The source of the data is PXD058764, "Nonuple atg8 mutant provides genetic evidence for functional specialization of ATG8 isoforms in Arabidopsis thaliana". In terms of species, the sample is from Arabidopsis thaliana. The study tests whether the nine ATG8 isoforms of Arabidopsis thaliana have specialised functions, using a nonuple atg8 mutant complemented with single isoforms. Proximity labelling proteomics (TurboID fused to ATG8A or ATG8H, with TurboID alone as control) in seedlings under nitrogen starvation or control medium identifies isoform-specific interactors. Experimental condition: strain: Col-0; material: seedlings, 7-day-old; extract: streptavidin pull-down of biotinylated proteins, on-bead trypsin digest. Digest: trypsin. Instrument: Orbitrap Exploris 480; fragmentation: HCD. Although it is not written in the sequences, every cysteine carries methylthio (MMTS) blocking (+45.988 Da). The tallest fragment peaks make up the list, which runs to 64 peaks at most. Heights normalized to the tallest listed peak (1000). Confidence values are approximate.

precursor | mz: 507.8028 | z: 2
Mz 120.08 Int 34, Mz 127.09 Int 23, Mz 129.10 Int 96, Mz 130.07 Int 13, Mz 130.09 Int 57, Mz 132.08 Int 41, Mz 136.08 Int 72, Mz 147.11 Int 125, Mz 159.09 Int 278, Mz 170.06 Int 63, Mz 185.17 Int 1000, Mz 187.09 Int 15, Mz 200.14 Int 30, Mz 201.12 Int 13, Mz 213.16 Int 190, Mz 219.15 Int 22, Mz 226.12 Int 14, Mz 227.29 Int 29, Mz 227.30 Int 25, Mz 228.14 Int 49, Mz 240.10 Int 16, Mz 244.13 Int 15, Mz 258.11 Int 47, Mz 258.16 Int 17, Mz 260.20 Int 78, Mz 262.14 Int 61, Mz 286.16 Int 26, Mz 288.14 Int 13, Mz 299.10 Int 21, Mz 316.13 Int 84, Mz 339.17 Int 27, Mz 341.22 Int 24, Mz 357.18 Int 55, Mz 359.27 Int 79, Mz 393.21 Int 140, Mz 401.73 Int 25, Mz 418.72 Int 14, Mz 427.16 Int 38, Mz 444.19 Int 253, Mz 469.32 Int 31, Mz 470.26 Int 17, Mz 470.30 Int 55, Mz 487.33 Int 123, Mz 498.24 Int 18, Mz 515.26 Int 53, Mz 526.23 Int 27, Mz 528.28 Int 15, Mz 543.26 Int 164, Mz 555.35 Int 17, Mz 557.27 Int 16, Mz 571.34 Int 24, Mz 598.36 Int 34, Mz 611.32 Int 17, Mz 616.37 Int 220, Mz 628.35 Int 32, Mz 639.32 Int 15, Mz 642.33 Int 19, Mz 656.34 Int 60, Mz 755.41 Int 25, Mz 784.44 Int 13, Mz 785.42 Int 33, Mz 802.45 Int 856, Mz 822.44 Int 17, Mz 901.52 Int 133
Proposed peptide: LVWEQVLK
Assignment confidence: very strong
Competing matches: none
Molecular formula: C49H79N11O12
Monoisotopic mass: 1013.5910 Da
Error: +0.1 ppm
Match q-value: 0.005
Measured neutral mass: 1013.591 Da
Fragment matches:
Mz 120.08 Int 34 unknown, Mz 127.09 Int 23 unknown, Mz 129.10 Int 96 y1-H2O, Mz 130.07 Int 13 unknown, Mz 130.09 Int 57 y1-NH3, Mz 132.08 Int 41 unknown, Mz 136.08 Int 72 unknown, Mz 147.11 Int 125 y1, Mz 159.09 Int 278 Imm-W, Mz 170.06 Int 63 unknown, Mz 185.17 Int 1000 a2, Mz 187.09 Int 15 unknown, Mz 200.14 Int 30 QV-CO internal, Mz 201.12 Int 13 unknown, Mz 213.16 Int 190 b2, Mz 219.15 Int 22 unknown, Mz 226.12 Int 14 unknown, Mz 227.29 Int 29 unknown, Mz 227.30 Int 25 unknown, Mz 228.14 Int 49 QV internal, Mz 240.10 Int 16 EQ-H2O internal, Mz 244.13 Int 15 unknown, Mz 258.11 Int 47 EQ internal, Mz 258.16 Int 17 VW-CO internal, Mz 260.20 Int 78 y2, Mz 262.14 Int 61 unknown, Mz 286.16 Int 26 VW internal, Mz 288.14 Int 13 WE-CO internal, Mz 299.10 Int 21 unknown, Mz 316.13 Int 84 WE internal, Mz 339.17 Int 27 EQV-H2O internal, Mz 341.22 Int 24 QVL internal, Mz 357.18 Int 55 EQV internal, Mz 359.27 Int 79 y3, Mz 393.21 Int 140 y6-NH3 2+, Mz 401.73 Int 25 y6 2+, Mz 418.72 Int 14 unknown, Mz 427.16 Int 38 unknown, Mz 444.19 Int 253 WEQ internal, Mz 469.32 Int 31 y4-H2O, Mz 470.26 Int 17 EQVL internal, Mz 470.30 Int 55 y4-NH3, Mz 487.33 Int 123 y4, Mz 498.24 Int 18 unknown, Mz 515.26 Int 53 unknown, Mz 526.23 Int 27 unknown, Mz 528.28 Int 15 b4, Mz 543.26 Int 164 VWEQ internal, Mz 555.35 Int 17 unknown, Mz 557.27 Int 16 unknown, Mz 571.34 Int 24 unknown, Mz 598.36 Int 34 y5-H2O, Mz 611.32 Int 17 unknown, Mz 616.37 Int 220 y5, Mz 628.35 Int 32 a5, Mz 639.32 Int 15 b5-NH3, Mz 642.33 Int 19 unknown, Mz 656.34 Int 60 b5, Mz 755.41 Int 25 b6, Mz 784.44 Int 13 y6-H2O, Mz 785.42 Int 33 y6-NH3, Mz 802.45 Int 856 y6, Mz 822.44 Int 17 unknown, Mz 901.52 Int 133 y7